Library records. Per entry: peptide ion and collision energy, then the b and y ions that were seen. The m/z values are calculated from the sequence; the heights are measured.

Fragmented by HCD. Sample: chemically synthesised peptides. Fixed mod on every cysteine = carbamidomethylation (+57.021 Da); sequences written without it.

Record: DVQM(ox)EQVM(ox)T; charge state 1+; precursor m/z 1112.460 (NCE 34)
215.103 25 b2
267.101 45 y2
343.161 100 b3
366.169 20 y3
490.197 83 b4
494.228 8 y4
619.239 58 b5
623.271 2 y5
747.298 26 b6
770.306 2 y6
846.366 17 b7

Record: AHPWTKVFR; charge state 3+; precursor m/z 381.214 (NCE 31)
175.119 24 y1
209.103 88 b2
275.179 3 y4^2
306.156 1 b3
322.187 28 y2
325.703 1 y5^2
410.727 2 b7^2
418.742 12 y6^2
421.256 47 y3
467.269 29 y7^2
549.351 31 y4
650.398 100 y5
820.446 1 b7
836.478 53 y6
933.531 1 y7

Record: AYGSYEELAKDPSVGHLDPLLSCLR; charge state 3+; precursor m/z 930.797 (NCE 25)
175.119 3 y1
235.108 7 b2
288.203 1 y2
292.129 3 b3
379.161 5 b4
429.747 2 y7^2
448.234 1 y3
535.266 4 y4
542.225 2 b5
612.332 10 y10^2
640.843 11 y11^2
648.350 2 y5
671.267 3 b6
690.377 5 y12^2
733.893 1 y13^2
761.434 1 y6
782.419 100 y14^2
784.367 1 b15^2
800.310 4 b7
839.933 17 y15^2
852.897 14 b16^2
858.487 57 y7
903.980 17 y16^2
909.439 21 b17^2
913.394 7 b8
939.499 24 y17^2
966.952 37 b18^2
973.514 27 y8
984.431 5 b9
996.041 12 y18^2
1060.562 11 y19^2
1072.021 1 b20^2
1086.598 13 y9
1112.526 2 b10
1125.083 10 y20^2
1128.563 1 b21^2
1206.615 5 y21^2
1223.656 2 y10
1227.553 31 b11
1250.131 1 y22^2
1278.642 7 y23^2
1280.678 5 y11
1510.706 2 b14
1563.831 2 y14
1567.728 3 b15

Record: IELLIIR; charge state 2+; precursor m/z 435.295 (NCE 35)
175.119 26 y1
243.134 42 b2
288.203 10 y2
356.218 10 b3
401.287 26 y3
514.371 38 y4
627.455 100 y5
756.498 59 y6

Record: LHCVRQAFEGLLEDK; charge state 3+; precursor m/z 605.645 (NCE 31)
147.113 15 y1
251.150 53 b2
262.140 29 y2
333.679 2 b5^2
391.182 8 y3
397.708 2 b6^2
411.181 7 b3
433.227 8 b7^2
504.266 6 y4
506.761 4 b8^2
571.282 9 b9^2
599.793 26 b10^2
617.350 2 y5
653.344 5 y11^2
656.335 15 b11^2
674.372 9 y6
702.878 14 y12^2
712.877 3 b12^2
777.398 4 b13^2
782.893 100 y13^2
834.912 3 b14^2
851.422 14 y14^2
865.446 3 b7
950.483 4 y8
1012.515 1 b8
1021.520 2 y9
1141.557 1 b9
1149.579 1 y10
1198.579 2 b10
1311.663 2 b11

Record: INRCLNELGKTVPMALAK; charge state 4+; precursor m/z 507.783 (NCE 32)
147.113 29 y1
218.150 28 y2
228.134 11 b2
272.637 2 b4^2
315.686 76 y6^2
331.234 14 y3
384.235 5 b3
386.200 7 b6^2
402.271 37 y4
415.744 2 y8^2
450.721 8 b7^2
479.791 4 y9^2
507.263 3 b8^2
533.312 26 y5
544.266 17 b4
564.844 15 y11^2
599.822 5 b10^2
600.999 5 y16^3
604.327 2 b16^3
629.365 18 y12^2
630.364 100 y6
639.013 39 y17^3
650.346 30 b11^2
657.350 13 b5
686.387 12 y13^2
699.880 10 b12^2
729.433 10 y7
771.393 15 b6
830.480 24 y8
849.445 2 b15^2
900.436 19 b7
1013.520 7 b8
1015.597 6 y10
1070.541 8 b9

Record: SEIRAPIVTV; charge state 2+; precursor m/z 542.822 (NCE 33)
118.086 16 y1
217.082 7 b2
219.134 88 y2
279.156 3 b5^2
318.202 2 y3
327.682 14 b6^2
330.166 1 b3
384.224 3 b7^2
433.758 2 b8^2
484.282 6 b9^2
486.267 9 b4
528.339 1 y5
557.304 15 b5
654.357 3 b6
755.477 2 y7
767.441 100 b7
866.509 96 b8
868.561 4 y8
967.557 11 b9

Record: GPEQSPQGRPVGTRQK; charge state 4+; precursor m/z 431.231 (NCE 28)
147.113 1 y1
155.081 39 b2
284.124 15 b3
333.533 2 y9^3
376.220 2 y10^3
393.235 6 y7^2
408.570 95 y11^3
412.183 5 b4
437.581 25 y12^3
471.286 2 y8^2
480.267 2 y13^3
499.215 3 b5
499.796 62 y9^2
523.281 2 y14^3
563.826 45 y10^2
589.342 7 y5
612.352 100 y11^2
655.868 53 y12^2
688.410 2 y6
719.897 3 y13^2
785.463 6 y7

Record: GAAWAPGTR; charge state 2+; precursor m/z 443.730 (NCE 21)
129.066 9 b2
175.119 1 y1
200.103 15 b3
215.624 2 y4^2
251.143 1 y5^2
333.188 1 y3
344.182 16 y6^2
379.701 19 y7^2
386.182 16 b4
415.219 1 y8^2
430.241 100 y4
457.219 22 b5
501.278 89 y5
554.272 1 b6
687.357 38 y6
758.394 9 y7

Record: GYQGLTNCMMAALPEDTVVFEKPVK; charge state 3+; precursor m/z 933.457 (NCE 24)
221.092 20 b2
349.151 16 b3
406.172 19 b4
620.304 14 b6
694.377 76 y12^2
747.440 15 y6
952.997 12 y17^2
1033.012 25 y18^2
1090.033 34 y19^2
1140.557 68 y20^2
1225.610 63 y22^2
1387.747 100 y12
1411.617 14 b13
1500.831 15 y13
1571.868 17 y14